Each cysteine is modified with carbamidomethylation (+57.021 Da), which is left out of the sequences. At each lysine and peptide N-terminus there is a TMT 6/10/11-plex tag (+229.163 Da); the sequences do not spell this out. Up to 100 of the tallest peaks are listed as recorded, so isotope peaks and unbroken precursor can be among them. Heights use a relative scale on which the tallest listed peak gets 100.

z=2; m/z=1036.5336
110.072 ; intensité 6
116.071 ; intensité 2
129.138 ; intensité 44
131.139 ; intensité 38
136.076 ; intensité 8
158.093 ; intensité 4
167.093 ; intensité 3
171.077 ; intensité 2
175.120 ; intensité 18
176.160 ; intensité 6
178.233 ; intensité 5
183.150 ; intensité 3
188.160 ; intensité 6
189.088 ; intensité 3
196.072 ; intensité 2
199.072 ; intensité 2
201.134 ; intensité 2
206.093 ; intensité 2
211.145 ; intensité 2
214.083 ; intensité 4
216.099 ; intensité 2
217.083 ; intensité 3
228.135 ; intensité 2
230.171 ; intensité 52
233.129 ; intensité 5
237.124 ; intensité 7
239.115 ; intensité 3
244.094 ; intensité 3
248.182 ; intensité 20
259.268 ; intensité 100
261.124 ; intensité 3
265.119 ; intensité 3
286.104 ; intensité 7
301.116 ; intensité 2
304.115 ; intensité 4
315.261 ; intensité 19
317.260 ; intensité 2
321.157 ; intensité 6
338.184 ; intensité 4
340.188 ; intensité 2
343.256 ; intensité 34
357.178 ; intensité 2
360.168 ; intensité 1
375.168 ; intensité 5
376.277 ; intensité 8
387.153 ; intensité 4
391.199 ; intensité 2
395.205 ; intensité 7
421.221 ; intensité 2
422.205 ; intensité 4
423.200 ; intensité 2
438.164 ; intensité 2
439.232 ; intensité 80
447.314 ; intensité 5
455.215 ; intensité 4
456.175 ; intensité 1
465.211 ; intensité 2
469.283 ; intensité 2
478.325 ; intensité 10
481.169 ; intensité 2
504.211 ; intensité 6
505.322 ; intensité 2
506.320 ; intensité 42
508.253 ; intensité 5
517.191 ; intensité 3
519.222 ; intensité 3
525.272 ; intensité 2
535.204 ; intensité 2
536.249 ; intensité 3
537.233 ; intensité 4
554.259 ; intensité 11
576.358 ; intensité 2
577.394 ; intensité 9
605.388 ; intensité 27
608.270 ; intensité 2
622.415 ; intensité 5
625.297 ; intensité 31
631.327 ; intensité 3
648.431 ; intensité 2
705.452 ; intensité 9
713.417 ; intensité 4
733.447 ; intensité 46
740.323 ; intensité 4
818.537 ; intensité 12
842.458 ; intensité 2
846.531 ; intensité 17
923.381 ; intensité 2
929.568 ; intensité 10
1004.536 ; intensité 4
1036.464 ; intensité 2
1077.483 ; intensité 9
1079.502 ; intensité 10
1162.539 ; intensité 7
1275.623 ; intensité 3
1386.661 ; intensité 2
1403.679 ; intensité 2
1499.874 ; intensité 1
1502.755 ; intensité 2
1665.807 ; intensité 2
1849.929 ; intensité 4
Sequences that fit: {"LYVQIM[Oxidation]PLEDAN[Deamidated]TYR": "99%"}
PTMs: oxidation on M6 and deamidation on N12 | Molecular formula: C90[13C]4H147N20[15N]O29S | Calculated mass: 2071.0499 Da | Precursor error: +1.3 ppm | Explained intensity: 68% | Cleavages seen: 12 of 14 | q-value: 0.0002 | Taxon: Bacillus subtilis | Measured neutral mass: 2071.053 Da | Order taken from the database: P7-E9
Interpreted peaks: 175.120: y1 +R; 338.184: y2 +Y; 439.232: y3 +T; 554.259: y4 +N[Deamidated]; 625.297: y5 +A; 740.323: y6 +D; 1079.502: y9 +PLE; 343.256: b1 +L; 506.320: b2 +Y; 605.388: b3 +V; 733.447: b4 +Q; 846.531: b5 +I; 158.093: y1-NH3; 321.157: y2-NH3; 421.221: y3-H2O; 422.205: y3-NH3; 536.249: y4-H2O; 537.233: y4-NH3; 608.270: y5-NH3; 1162.539: y10-CH4SO; 1275.623: y11-CH4SO; 1403.679: y12-CH4SO; 1502.755: y13-CH4SO; 1665.807: y14-CH4SO; 929.568: b6-CH4SO; 315.261: a1; 478.325: a2; 577.394: a3; 705.452: a4; 818.537: a5; 1004.536: precursor-CH4SO++; 183.150: internal PL-CO; 189.088: internal N[Deamidated]T-CO; 199.072: internal N[Deamidated]T-H2O; 211.145: internal PL; 217.083: internal N[Deamidated]T; 228.135: internal VQ; 237.124: internal TY-CO; 265.119: internal TY; 340.188: internal PLE; 391.199: internal YVQ; 455.215: internal PLED; 136.076: Y immonium; 230.171: cleaved tag; 129.138: reporter; 131.139: reporter

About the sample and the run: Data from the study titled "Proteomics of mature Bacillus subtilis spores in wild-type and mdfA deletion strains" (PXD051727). The sample analysed here came from Bacillus subtilis PY79. Experimental condition: strain: PY79; material: mature spores; extract: high pH reversed-phase peptide fraction; fraction: 3. Digestion: trypsin. The instrument used was Orbitrap Fusion.